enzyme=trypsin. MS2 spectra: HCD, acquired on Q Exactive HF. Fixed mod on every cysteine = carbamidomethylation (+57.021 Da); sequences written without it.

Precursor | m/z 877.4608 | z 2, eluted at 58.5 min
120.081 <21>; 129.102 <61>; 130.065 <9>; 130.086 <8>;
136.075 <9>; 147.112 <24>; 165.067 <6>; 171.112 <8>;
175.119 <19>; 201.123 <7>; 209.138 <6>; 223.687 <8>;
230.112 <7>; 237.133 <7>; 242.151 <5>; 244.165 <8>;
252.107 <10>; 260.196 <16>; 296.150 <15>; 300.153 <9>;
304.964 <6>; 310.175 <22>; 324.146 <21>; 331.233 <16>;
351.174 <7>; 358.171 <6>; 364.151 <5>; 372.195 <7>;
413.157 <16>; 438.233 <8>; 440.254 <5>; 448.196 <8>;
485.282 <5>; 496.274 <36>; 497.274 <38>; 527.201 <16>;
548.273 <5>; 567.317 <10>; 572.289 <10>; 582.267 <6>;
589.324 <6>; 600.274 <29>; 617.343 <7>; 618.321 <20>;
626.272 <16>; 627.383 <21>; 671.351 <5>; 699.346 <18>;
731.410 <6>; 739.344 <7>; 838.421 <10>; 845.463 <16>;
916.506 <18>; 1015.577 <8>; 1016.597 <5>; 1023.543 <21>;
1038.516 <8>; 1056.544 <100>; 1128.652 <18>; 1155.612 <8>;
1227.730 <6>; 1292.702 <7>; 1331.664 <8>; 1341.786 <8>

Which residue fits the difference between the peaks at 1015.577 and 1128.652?
Subtraction gives 113.075, which matches the residue mass of leucine or isoleucine (L/I) (113.084).

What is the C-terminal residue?
Lysine (K)

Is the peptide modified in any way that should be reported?
Yes, it has oxidation on M1.

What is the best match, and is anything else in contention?
* M[+15.9949]QHNVLVAEVTQQLK (confidence 0.99)

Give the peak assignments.
y1-H2O at 129.102, y1-NH3 at 130.086, y1 at 147.112, y2 at 260.196, VAE internal at 300.153, HNV internal at 351.174, TQQ internal at 358.171, b3 at 413.157, b4 at 527.201, b5 at 626.272, y13-NH3²⁺ at 731.410, b6 at 739.344, b7 at 838.421, y7 at 845.463, y8 at 916.506, y9 at 1015.577, b9 at 1038.516, y10 at 1128.652, y11 at 1227.730, y12 at 1341.786

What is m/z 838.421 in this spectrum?
m/z 838.421 represents b7, namely the first 7 residues (MQHNVLV), charge 1+.

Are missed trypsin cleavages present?
No.

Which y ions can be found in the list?
y1, y2, y7, y8, y9, y10, y11 and y12.

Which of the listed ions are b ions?
b3, b4, b5, b6, b7 and b9.